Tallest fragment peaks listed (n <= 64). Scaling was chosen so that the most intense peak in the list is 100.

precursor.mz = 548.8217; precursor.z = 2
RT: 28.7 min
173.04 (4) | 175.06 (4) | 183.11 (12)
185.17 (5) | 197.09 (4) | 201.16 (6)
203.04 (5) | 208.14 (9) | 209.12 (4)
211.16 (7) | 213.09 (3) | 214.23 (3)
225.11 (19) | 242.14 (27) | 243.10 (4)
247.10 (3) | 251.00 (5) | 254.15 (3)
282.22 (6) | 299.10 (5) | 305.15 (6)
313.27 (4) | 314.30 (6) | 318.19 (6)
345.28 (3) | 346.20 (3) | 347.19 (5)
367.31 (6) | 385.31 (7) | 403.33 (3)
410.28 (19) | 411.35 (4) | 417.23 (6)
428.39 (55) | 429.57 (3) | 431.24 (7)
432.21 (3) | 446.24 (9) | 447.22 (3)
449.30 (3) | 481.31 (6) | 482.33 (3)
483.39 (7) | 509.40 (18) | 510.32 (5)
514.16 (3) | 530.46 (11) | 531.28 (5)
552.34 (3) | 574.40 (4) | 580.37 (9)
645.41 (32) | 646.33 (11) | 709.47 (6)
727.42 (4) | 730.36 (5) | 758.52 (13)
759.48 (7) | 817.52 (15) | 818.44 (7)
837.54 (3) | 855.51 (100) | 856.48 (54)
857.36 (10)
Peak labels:
347.19 y3+ +AEK
446.24 y4+ +V
574.40 y5+ +Q
645.41 y6+ +A
758.52 y7+ +I
855.51 y8+ +P
428.39 y8++
242.14 b2+ +LQ
837.54 y8-H2O+
225.11 b2-NH3+
214.23 a2+
447.22 y4+ 13C
646.33 y6+ 13C
759.48 y7+ 13C
856.48 y8+ 13C
Ranking: {"LQPIAQVAEK": "confident"}
PTMs: none; Error: +0.0 ppm; Share of listed intensity explained: 54%; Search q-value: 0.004; Stretches of unproven order: L1-Q2, A8-K10

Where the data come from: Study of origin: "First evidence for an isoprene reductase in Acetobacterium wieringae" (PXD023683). Experimental condition: organism: enrichment culture (Acetobacterium wieringae and Comamonas sp.); material: cells; medium: H2/bicarbonate minimal medium; treatment: isoprene; time: 10 days. Peptides were generated by digestion with trypsin. Mass spectrometer: Orbitrap Fusion Lumos. Fragmentation method: HCD. The fragment scans are low resolution (about ±0.5 m/z).